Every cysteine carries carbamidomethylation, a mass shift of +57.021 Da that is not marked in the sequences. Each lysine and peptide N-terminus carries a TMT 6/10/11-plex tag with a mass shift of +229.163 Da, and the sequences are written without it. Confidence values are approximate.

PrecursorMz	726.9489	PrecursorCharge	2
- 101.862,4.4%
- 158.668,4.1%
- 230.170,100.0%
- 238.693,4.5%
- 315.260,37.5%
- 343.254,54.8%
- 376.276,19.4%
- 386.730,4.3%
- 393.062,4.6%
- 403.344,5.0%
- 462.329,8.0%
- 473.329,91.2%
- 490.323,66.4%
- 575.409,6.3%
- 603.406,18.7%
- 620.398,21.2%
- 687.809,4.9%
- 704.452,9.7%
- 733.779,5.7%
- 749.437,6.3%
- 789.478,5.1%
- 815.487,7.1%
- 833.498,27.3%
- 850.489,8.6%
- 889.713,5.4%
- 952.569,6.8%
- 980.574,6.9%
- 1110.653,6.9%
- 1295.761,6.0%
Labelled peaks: cleaved tag at 230.17, a1 at 315.26, b1 at 343.25, y1 at 376.28, a2 at 462.33, y2 at 473.33, b2 at 490.32, a3 at 575.41, b3 at 603.41, y3 at 620.40, b4 at 704.45, y4 at 749.44, b5-H2O at 815.49, b5 at 833.50, y5 at 850.49, a6 at 952.57, b6 at 980.57, y7 at 1110.65
Proposed peptides:
1. LFITEFPK (0.99)
Formula: C66[13C]8H115N11[15N]2O16
Precursor mass error: +2.7 ppm
Bonds covered: 7 of 7
Species: Homo sapiens
Measured neutral mass: 1451.883 Da

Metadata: Organism of origin: Homo sapiens. Sample details: material: lysate mix of HEK293, K-562, HepG2 cells and placenta; method: kinobeads pull-down, TMT labelled. The digesting enzyme was trypsin.